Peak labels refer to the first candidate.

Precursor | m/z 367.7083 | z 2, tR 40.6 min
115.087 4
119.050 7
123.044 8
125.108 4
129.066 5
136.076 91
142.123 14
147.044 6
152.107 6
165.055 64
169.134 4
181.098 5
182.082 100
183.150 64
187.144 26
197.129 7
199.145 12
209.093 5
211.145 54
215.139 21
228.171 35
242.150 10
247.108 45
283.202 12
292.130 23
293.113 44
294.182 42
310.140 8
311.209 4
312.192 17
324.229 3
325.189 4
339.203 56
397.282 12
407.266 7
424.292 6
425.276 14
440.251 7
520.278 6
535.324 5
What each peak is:
136.076	immonium Y
182.082	y1
183.150	PL-CO internal
187.144	a2
197.129	b2-H2O
211.145	PL internal
215.139	b2
242.150	LQ internal
292.130	y2-H2O
293.113	y2-NH3
294.182	b3-H2O
310.140	y2
312.192	b3
339.203	PLQ internal
397.282	a4
407.266	b4-H2O
425.276	b4
440.251	TPLQ internal
520.278	y4
535.324	b5-H2O
Suggested sequence: LTPLQY
Reliability: good
PTMs: none; Elemental formula: C35H55N7O10; Theoretical neutral mass: 733.4010 Da; Mass error: +1.4 ppm; Intensity explained: 71%; From protein: Methionine-R-sulfoxide reductase B3 (MSRB3, Q8IXL7); Position in protein: 54-59

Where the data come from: The sample was obtained from Homo sapiens. Fragmentation by HCD.